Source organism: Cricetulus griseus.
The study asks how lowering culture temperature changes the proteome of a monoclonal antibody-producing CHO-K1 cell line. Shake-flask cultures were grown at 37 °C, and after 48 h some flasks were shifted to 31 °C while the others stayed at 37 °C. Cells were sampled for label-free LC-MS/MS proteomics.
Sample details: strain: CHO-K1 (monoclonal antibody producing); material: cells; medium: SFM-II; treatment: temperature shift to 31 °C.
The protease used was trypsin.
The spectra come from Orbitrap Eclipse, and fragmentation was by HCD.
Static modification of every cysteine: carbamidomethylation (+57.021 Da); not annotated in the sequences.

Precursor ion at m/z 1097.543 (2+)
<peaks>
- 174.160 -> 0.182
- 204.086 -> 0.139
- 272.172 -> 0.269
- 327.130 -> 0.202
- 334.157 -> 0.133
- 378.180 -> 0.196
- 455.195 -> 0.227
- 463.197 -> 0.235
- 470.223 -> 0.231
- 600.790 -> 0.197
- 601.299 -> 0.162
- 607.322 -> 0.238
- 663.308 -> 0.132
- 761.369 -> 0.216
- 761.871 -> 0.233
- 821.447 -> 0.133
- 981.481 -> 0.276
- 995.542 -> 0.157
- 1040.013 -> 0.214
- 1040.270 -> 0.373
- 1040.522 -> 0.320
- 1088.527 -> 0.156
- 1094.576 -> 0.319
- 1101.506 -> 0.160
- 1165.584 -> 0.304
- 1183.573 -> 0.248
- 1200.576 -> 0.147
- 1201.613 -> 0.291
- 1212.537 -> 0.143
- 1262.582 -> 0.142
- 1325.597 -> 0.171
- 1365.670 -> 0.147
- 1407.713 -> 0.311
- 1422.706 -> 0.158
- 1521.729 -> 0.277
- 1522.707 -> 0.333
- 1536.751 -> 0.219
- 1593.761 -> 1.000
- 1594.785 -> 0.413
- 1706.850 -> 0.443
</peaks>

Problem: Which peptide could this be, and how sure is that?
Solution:
1. EATSVLGENQALCTITSFPR: 0.99

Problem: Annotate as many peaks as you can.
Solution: 272.17 y2; 607.32 y5; 821.45 y7; 981.48 y8; 1094.58 y9; 1165.58 y10; 1407.71 y12; 1536.75 y13; 1593.76 y14; 1706.85 y15; 470.22 b5-18; 1088.53 prec-18^2